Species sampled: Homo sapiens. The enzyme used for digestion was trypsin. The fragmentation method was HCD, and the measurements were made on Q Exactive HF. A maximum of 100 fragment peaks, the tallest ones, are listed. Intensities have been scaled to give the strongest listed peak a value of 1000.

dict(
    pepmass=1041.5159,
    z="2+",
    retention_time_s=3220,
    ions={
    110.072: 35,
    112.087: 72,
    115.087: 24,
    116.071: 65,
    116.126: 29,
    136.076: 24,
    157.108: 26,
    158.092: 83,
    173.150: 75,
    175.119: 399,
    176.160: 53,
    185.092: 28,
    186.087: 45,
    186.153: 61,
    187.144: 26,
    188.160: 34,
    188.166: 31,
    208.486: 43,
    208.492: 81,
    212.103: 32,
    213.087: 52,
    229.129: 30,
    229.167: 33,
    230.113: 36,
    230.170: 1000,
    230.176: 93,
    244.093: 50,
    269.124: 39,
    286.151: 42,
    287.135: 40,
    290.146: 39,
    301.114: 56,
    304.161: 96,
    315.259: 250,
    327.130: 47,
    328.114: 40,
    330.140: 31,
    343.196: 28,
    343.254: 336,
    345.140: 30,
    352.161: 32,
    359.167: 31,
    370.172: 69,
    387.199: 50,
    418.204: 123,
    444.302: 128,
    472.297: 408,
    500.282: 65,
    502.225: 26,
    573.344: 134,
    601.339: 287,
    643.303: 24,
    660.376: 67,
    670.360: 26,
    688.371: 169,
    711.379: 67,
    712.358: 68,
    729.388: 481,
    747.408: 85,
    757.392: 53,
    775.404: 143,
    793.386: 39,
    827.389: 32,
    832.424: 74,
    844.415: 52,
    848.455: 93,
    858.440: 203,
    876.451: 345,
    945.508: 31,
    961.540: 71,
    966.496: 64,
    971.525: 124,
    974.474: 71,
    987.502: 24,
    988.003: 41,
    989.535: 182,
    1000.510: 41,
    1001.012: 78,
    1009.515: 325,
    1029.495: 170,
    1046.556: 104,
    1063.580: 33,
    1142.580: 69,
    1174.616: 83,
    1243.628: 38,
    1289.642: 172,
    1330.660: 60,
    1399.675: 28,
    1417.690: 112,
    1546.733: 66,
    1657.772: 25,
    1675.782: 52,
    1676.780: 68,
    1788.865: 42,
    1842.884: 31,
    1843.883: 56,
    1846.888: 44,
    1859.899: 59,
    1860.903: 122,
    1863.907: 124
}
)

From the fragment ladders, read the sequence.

The precursor appears at m/z 1041.5159 with charge 2+; its neutral mass is 2081.017 Da.

Starting from water plus a proton (19.018), the y series reads from the C-terminus:
y1 175.119: +156.101 = R
y2 304.161: +129.042 = E
y ion 793.386: +489.225 = an unread stretch
Final y -> MH+: 1288.64 = an unread stretch

Take a proton (1.007) as the start and read the b series from the N-terminus:
b1 343.254: +342.247 = L/I with the terminal +229.16
b2 472.297: +129.043 = E
b3 601.339: +129.042 = E
b4 688.371: +87.032 = S
b5 775.404: +87.033 = S
b6 876.451: +101.047 = T
b7 989.535: +113.084 = L/I
b8 1046.556: +57.021 = G
b9 1174.616: +128.060 = Q
b10 1289.642: +115.026 = D
b11 1417.690: +128.048 = Q

Across the two ladders, b 1417.690 to the complement of y 304.161: 361.18 = an unread stretch

The steps fix [+229.1629]-LEESSTLGQDQ(361.18 Da)ER, where a mass stands for residues that they leave open. Any L could be I.

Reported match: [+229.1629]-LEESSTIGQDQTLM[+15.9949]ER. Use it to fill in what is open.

TLM[+15.9949] weighs 361.167, for the gap of 361.18.
The whole peptide comes to 2081.015 Da, against 2081.017 measured.

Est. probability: 0.99
Ion assignments: 112.09 R-17 immonium, 157.11 y1-18, 158.09 y1-17, 175.12 y1, 186.09 internal-GQ, 212.10 internal-QT-18, 230.11 internal-QT, 230.17 cleaved tag, 244.09 internal-QD, 286.15 y2-18, 287.14 y2-17, 301.11 internal-GQD, 304.16 y2, 315.26 a1, 327.13 internal-DQT-18, 343.20 internal-QTL, 343.25 b1, 345.14 internal-DQT, 387.20 y3-64, 444.30 a2, 472.30 b2, 500.28 y4-64, 573.34 a3, 601.34 b3, 660.38 a4, 670.36 b4-18, 688.37 b4, 729.39 y6-64, 747.41 a5, 757.39 b5-18, 775.40 b5, 793.39 y6, 844.42 y7-64, 848.46 a6, 858.44 b6-18, 876.45 b6, 961.54 a7, 971.53 b7-18, 989.54 b7, 1009.52 p-64(2+), 1029.50 y9-64, 1046.56 b8, 1142.58 y10-64, 1174.62 b9, 1243.63 y11-64, 1289.64 b10, 1330.66 y12-64, 1417.69 b11, 1546.73 y14-64, 1675.78 y15-64, 1676.78 y15-64 isotope